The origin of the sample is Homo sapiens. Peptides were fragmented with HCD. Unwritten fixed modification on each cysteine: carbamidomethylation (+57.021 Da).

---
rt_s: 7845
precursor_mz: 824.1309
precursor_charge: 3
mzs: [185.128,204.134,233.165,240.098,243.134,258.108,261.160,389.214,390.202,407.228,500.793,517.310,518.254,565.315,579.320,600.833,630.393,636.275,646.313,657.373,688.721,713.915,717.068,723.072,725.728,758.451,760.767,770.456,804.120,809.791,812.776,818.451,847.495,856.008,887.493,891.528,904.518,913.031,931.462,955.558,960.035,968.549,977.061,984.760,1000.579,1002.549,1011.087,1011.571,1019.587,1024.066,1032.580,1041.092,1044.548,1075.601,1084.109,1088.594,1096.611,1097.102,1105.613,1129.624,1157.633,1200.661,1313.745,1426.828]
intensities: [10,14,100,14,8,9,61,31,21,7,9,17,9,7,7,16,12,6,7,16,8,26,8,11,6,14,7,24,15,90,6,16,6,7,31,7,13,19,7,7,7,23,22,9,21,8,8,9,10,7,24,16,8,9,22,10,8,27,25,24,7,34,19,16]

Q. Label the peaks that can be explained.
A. 204.13 (y2+), 389.21 (y4+), 517.31 (y5+), 630.39 (y6+), 758.45 (y7+), 887.49 (y8+), 1000.58 (y9+), 500.79 (y9++), 1129.62 (y10+), 565.32 (y10++), 1200.66 (y11+), 600.83 (y11++), 1313.75 (y12+), 657.37 (y12++), 1426.83 (y13+), 713.92 (y13++), 770.46 (y14++), 856.01 (y15++), 913.03 (y16++), 977.06 (y17++), 1041.09 (y18++), 1105.61 (y19++), 261.16 (b2+), 390.20 (b3+), 646.31 (b5+), 931.46 (b7+), 1044.55 (b8+), 1157.63 (b9+), 579.32 (b9++), 847.50 (y15-NH3++), 904.52 (y16-NH3++), 1096.61 (y19-H2O++), 1097.10 (y19-NH3++), 1032.58 (b17-H2O++), 233.17 (a2+), 818.45 (precursor-NH3+++), 185.13 (LA internal), 240.10 (EQ-H2O internal), 243.13 (LE internal), 258.11 (EQ internal)

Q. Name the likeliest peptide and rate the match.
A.
1. FLEQQNK(carb)ILLAELEQLKGQGK (99%)

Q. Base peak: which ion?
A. The ion a2+ accounts for m/z 233.165: the first 2 residues (FL), charge 1+, minus CO.

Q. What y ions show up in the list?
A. y2, y4, y5, y6, y7, y8, y9, y10, y11, y12, y13, y14, y15, y16, y17, y18 and y19.